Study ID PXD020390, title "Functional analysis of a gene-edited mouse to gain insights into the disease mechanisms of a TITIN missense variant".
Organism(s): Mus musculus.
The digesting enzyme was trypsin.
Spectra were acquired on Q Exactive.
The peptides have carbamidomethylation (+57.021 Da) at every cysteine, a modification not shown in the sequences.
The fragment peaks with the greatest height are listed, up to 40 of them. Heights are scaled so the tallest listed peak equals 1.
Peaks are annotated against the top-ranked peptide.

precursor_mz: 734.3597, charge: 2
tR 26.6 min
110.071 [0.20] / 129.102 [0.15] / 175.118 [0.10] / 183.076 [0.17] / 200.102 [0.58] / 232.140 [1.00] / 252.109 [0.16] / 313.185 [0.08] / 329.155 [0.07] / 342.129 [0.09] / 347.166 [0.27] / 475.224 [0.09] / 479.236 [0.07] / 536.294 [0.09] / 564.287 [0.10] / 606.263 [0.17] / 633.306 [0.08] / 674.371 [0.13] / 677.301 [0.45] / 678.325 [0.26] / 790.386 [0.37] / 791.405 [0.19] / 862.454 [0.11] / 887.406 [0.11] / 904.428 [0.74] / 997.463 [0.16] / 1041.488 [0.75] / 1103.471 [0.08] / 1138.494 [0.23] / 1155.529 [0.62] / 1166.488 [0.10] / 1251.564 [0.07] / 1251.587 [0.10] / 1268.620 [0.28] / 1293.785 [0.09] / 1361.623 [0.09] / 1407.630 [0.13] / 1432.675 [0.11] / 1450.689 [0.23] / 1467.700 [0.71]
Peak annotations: y(6) 674.371; y(8) 997.463; y(1)-H2O 129.102
Peptide: KNEVYCPTTVEK [60%]
Measured neutral mass: 1466.705 Da